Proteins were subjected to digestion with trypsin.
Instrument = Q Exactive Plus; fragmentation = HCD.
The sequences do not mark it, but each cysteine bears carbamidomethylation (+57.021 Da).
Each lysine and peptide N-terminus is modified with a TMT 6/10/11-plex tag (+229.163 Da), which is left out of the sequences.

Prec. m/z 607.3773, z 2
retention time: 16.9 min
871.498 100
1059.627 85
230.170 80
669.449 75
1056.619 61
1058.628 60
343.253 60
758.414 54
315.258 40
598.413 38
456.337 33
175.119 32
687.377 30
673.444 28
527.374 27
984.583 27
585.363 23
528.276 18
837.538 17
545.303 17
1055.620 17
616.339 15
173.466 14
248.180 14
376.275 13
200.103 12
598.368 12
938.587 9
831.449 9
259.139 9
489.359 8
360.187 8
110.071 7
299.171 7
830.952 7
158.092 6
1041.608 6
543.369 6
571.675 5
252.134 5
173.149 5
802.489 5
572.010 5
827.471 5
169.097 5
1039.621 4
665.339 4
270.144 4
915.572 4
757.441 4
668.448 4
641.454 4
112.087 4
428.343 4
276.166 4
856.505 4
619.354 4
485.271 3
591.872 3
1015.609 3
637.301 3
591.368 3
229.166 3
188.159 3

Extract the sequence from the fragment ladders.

The neutral mass is 1212.740 Da for the 2+ precursor at m/z 607.3773.

y fragments, read from the C-terminus, starting with one water and one proton (19.018):
y1 175.119: +156.101 = R
y2 276.166: +101.047 = T
y ion 545.303: +269.137 = a gap, left open
y ion 616.339: +71.036 = A
y ion 687.377: +71.038 = A
y ion 758.414: +71.037 = A
y ion 871.498: +113.084 = L/I
MH+ exceeds the last y ion by 342.25, corresponding to L/I with the terminal +229.16

b series read N-terminus first; origin at a proton (1.007):
b1 343.253: +342.246 = L/I with the terminal +229.16
b2 456.337: +113.084 = L/I
b3 527.374: +71.037 = A
b4 598.413: +71.039 = A
b5 669.449: +71.036 = A
b7 837.538: +168.089 = a gap that could be A + P
b8 938.587: +101.049 = T
Last b ion to whole peptide (MH+, less water): 257.15 = a gap that could be R + T

Combined: LLAAA<168.089>TTR. These steps give only the mass of each gap. Each L may be isoleucine.

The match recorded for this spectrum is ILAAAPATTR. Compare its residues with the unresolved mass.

168.089 = PA (calculated 168.090)
The whole peptide comes to 1212.739 Da, against 1212.740 measured.

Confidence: 99%
What each peak is:
112.087 Imm-R-NH3
158.092 y1-NH3
169.097 internal-AP
175.119 y1
230.170 intact tag
252.134 internal-PAT-H2O
259.139 y2-NH3
270.144 internal-PAT
276.166 y2
315.258 a1
343.253 b1
360.187 y3-NH3
428.343 a2
456.337 b2
527.374 b3
528.276 y5-NH3
545.303 y5
598.368 precursor-H2O^2+
598.413 b4
616.339 y6
641.454 a5
669.449 b5
687.377 y7
758.414 y8
837.538 b7
871.498 y9
938.587 b8